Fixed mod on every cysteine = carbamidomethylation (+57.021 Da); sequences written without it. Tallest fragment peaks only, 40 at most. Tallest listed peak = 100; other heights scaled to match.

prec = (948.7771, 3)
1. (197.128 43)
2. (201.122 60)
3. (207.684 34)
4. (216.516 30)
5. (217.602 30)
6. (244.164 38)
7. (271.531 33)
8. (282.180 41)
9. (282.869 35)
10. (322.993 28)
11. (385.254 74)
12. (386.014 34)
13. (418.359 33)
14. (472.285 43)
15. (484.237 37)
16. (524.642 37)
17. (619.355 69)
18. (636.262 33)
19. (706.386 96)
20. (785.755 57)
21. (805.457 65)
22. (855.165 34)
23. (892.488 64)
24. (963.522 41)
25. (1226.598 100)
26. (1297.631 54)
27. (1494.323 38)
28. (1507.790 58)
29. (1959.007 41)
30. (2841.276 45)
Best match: QIDSPGYNADTSSLEDSTASVSFSPIR (probable)
Modified residues: none; Calculated monoisotopic mass: 2843.3097 Da; Precursor mass error: -0.1 ppm; Explained intensity: 32%; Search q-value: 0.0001; From protein: Proteoglycan 4-like (LOC115566136, A0A671XEP0); Position in protein: 582-608; Species: Sparus aurata; Observed mass: 2843.309 Da; Residues whose order the peaks leave open: Q1-T18, P25-R27
Assigned peaks:
1. (197.128 43) ?
2. (201.122 60) ?
3. (207.684 34) ?
4. (216.516 30) ?
5. (217.602 30) ?
6. (244.164 38) ?
7. (271.531 33) ?
8. (282.180 41) ?
9. (282.869 35) ?
10. (322.993 28) ?
11. (385.254 74) y3+
12. (386.014 34) ?
13. (418.359 33) ?
14. (472.285 43) y4+
15. (484.237 37) ?
16. (524.642 37) ?
17. (619.355 69) y5+
18. (636.262 33) ?
19. (706.386 96) y6+
20. (785.755 57) ?
21. (805.457 65) y7+
22. (855.165 34) ?
23. (892.488 64) y8+
24. (963.522 41) y9+
25. (1226.598 100) ?
26. (1297.631 54) ?
27. (1494.323 38) ?
28. (1507.790 58) ?
29. (1959.007 41) ?
30. (2841.276 45) ?

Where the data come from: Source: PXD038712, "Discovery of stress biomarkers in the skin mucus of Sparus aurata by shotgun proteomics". The sample material stems from Sparus aurata. Experimental condition: material: skin mucus; treatment: hypoxia. Enzymatic digestion was performed using trypsin. Measured on Q Exactive.